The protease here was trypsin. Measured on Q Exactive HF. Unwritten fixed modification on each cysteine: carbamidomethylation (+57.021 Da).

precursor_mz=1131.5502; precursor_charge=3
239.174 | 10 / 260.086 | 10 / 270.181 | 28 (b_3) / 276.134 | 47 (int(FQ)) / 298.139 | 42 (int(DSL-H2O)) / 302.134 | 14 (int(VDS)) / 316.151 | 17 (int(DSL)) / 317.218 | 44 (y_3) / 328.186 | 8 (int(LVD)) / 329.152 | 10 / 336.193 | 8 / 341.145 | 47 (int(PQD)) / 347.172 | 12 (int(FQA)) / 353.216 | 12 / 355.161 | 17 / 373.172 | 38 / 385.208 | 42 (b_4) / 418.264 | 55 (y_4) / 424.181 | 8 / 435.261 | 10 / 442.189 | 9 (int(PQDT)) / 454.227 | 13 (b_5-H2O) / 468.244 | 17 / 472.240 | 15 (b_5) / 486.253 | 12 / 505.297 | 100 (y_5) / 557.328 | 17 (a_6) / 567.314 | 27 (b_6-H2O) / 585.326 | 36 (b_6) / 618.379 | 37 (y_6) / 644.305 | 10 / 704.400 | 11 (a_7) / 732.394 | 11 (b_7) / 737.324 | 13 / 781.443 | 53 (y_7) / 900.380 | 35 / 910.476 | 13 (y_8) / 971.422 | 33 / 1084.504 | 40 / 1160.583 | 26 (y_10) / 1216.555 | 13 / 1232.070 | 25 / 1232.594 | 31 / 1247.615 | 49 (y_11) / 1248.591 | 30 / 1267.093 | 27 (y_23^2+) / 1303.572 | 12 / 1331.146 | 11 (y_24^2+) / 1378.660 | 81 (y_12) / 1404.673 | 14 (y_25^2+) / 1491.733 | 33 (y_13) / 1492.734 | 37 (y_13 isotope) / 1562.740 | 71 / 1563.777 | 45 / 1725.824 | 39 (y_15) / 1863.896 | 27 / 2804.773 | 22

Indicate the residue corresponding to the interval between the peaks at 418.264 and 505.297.
Gap of 87.033 observed, consistent with residue mass 87.032 for serine (S).

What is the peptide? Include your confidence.
GLVDSLFQAPQDTGTHYAIMSSYEYLSTGLK
Assignment confidence: very high, 99%

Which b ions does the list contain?
b3, b4, b5, b6 and b7.

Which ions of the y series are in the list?
y3, y4, y5, y6, y7, y8, y10, y11, y12, y13, y15, y23, y24 and y25.